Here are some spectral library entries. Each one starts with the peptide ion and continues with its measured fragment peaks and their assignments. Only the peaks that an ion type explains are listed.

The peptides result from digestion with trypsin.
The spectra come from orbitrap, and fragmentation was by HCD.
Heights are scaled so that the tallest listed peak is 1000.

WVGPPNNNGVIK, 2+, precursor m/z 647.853
129.1030;794 <y1-H2O>, 130.0871;247 <y1-NH3>, 147.1136;437 <y1>
159.0927;1000 <immonium W>, 254.1517;97 <int VGP>, 258.1618;950 <a2>
260.1985;176 <y2>, 286.1574;117 <b2>, 326.1511;102 <int PNN>
416.2917;58 <y4>, 428.2432;58 <y8(2+)>, 468.2488;116 <y9-NH3(2+)>
476.7675;234 <y9(2+)>, 530.3312;64 <y5>, 594.2646;62 <int PPNNNG>
596.2829;65 <int PNNNGV>, 644.3748;76 <y6>, 758.4166;88 <y7>
838.4503;64 <y8-NH3>, 855.4751;572 <y8>, 935.5067;51 <y9-NH3>
952.5289;301 <y9>, 992.5272;113 <y10-NH3>, 1009.5503;520 <y10>
1108.6129;71 <y11>
Reliability: 0.99

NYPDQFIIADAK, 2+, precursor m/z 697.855
101.0712;79 <immonium Q>, 120.0813;224 <immonium F>, 129.1028;299 <y1-H2O>
130.0868;336 <y1-NH3>, 136.0763;1000 <immonium Y>, 147.1135;184 <y1>
200.1406;146 <y2-H2O>, 201.1243;121 <y2-NH3>, 218.1512;174 <y2>
250.1199;832 <a2>, 278.1150;120 <b2>, 300.1563;42 <int IAD>
333.1783;90 <y3>, 341.1472;325 <int PDQ>, 389.2208;42 <int QFI>
391.1628;89 <int DQF>, 404.2165;157 <y4>, 488.2167;288 <int PDQF>
504.2467;65 <int DQFI>, 517.3011;154 <y5>, 601.3008;223 <int PDQFI>
630.3854;109 <y6>, 714.3868;52 <int PDQFII>, 777.4521;107 <y7>
905.5126;51 <y8>, 1020.5433;107 <y9>, 1117.5941;137 <y10>
Reliability: 0.99